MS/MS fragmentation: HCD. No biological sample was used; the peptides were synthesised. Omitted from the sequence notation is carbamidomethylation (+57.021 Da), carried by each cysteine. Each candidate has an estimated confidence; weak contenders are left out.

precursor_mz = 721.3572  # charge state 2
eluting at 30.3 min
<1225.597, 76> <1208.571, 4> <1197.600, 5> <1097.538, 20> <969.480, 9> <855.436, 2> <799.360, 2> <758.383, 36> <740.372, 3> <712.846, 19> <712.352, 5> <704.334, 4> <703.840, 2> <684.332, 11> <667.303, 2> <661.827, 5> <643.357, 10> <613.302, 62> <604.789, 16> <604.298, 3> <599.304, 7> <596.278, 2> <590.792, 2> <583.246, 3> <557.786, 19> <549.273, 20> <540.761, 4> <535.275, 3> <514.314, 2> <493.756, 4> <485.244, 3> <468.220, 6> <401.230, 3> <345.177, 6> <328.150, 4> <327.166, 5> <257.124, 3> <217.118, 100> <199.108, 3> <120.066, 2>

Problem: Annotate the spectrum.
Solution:
- y1, 120.066
- y2, 217.118
- y3, 345.177
- y6, 684.332
- y7, 799.360
- b3, 401.230
- b4, 514.314
- b5, 643.357
- b6, 758.383
- b7, 855.436
- b8, 969.480
- b8++, 485.244
- b9, 1097.538
- b9++, 549.273
- b10, 1225.597
- b10++, 613.302
- b11++, 661.827
- y2-H2O, 199.108
- y3-H2O, 327.166
- y3-NH3, 328.150
- y6-NH3, 667.303
- b6-H2O, 740.372
- b9-NH3++, 540.761
- b10-NH3, 1208.571
- b10-H2O++, 604.298
- b10-NH3++, 604.789
- a10, 1197.600
- precursor-H2O++, 712.352
- precursor-NH3++, 712.846
- int QQ, 257.124
- int PNQQ, 468.220

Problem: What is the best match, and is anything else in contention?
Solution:
- PFRIEDPNQQPT 99%

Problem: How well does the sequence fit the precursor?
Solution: By calculation the m/z is 721.3571, which means an error of +0.1 ppm.

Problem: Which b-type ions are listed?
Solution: b3, b4, b5, b6, b7, b8, b9, b10 and b11.

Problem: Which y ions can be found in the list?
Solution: y1, y2, y3, y6 and y7.